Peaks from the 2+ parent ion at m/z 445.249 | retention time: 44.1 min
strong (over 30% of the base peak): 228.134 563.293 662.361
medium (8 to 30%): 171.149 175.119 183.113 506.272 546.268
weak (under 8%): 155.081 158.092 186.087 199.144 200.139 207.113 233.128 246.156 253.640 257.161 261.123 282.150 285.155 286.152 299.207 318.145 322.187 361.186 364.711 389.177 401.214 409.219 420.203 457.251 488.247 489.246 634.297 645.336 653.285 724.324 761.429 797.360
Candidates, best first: {"GAVVGPYAR": 0.99}
Modifications: none
Monoisotopic mass: 888.4818 Da
Matched intensity: 82%
Bonds covered: 7 of 8
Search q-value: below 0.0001
Source protein: Bifunctional protein GlmU (glmU, Q5LPQ1)
Species: Ruegeria pomeroyi
Neutral mass: 888.483 Da
Ion assignments: 155.081: internal-GP; 158.092: y1-NH3; 171.149: internal-VV-CO; 175.119: y1; 199.144: internal-VV; 200.139: a3; 228.134: b3; 233.128: internal-PY-CO; 246.156: y2; 253.640: y4++; 261.123: internal-PY; 282.150: y5++; 318.145: internal-GPY; 409.219: y3; 489.246: y4-NH3; 506.272: y4; 546.268: y5-NH3; 563.293: y5; 645.336: y6-NH3; 662.361: y6; 761.429: y7

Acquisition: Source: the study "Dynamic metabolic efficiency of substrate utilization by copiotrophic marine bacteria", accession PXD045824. The study covers Alteromonas macleodii and Ruegeria pomeroyi DSS-3. Sample conditions: strain: DSS-3; material: cells; medium: glucose + acetate. Protein digestion was performed with trypsin. Which instrument? Orbitrap Fusion.